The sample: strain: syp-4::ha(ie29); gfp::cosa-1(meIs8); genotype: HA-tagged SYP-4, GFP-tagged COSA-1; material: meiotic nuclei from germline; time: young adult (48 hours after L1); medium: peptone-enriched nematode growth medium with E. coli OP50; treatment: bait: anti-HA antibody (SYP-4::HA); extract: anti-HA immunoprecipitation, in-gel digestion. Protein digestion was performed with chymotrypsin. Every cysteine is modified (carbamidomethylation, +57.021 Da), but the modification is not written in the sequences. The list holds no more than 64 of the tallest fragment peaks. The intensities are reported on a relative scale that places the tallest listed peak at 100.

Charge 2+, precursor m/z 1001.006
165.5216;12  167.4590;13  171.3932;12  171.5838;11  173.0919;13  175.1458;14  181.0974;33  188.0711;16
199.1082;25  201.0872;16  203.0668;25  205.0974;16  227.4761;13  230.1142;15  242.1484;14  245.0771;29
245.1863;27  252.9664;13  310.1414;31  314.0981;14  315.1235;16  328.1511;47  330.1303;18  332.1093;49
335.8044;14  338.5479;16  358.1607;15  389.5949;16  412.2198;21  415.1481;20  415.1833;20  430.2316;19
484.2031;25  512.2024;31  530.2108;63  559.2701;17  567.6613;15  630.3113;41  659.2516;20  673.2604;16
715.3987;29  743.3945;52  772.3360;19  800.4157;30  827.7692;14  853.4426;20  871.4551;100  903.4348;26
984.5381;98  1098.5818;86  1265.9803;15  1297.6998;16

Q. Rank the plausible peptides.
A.
1) KTAEEALGAINPTESDELL | very high

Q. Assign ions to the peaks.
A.
ion	m/z
int ALG	242.1484
y2	245.1863
int PTE-H2O	310.1414
int ESD-H2O	314.0981
int PTE	328.1511
int AEE	330.1303
int ESD	332.1093
int DEL	358.1607
b4-H2O	412.2198
int PTES	415.1833
b4	430.2316
int PTESD	530.2108
b5	559.2701
b6	630.3113
int PTESDE	659.2516
a7	715.3987
b7	743.3945
b8	800.4157
b9-H2O	853.4426
b9	871.4551
y8	903.4348
b10	984.5381
b11	1098.5818

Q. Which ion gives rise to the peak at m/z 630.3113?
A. The ion observed at m/z 630.3113 is b6. It represents the first 6 residues (KTAEEA), charge 1+.

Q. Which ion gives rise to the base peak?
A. m/z 871.4551, ion b9, the first 9 residues (KTAEEALGA), charge 1+.

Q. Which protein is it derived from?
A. rRNA biogenesis protein RRP5 (let-716, Q18038), residues 1507 to 1525.

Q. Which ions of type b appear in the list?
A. b4, b5, b6, b7, b8, b9, b10 and b11.